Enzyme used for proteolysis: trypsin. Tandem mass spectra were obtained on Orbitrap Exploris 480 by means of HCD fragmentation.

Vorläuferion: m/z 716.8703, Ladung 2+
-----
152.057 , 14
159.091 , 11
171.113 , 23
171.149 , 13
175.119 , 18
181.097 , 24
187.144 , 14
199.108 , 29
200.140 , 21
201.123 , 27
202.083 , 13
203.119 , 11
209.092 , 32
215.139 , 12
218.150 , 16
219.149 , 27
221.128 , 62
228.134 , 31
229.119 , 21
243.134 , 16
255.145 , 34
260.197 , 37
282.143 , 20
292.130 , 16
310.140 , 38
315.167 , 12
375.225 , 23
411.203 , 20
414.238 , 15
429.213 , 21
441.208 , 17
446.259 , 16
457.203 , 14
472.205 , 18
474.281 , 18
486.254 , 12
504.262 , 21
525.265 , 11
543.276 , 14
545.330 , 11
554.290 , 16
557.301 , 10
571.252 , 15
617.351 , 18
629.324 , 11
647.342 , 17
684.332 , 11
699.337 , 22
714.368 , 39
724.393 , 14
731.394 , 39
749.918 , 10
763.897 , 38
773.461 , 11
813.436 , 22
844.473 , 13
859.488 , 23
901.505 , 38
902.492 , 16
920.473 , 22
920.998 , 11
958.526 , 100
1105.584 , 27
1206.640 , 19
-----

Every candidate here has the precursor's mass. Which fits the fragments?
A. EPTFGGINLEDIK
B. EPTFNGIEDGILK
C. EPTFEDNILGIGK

Best fit: A
b and y ions matched: 10 for A, 6 for B and 3 for C.

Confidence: 0.99
Assigned peaks: 260.197 y2; 375.225 y3; 504.262 y4; 617.351 y5; 731.394 y6; 844.473 y7; 901.505 y8; 958.526 y9; 1105.584 y10; 1206.640 y11; 486.254 y4-H2O; 714.368 y6-NH3; 209.092 b2-H2O; 310.140 b3-H2O; 457.203 b4-H2O; 571.252 b6-H2O; 684.332 b7-H2O; 199.108 a2; 228.134 internal GGI; 472.205 internal NLED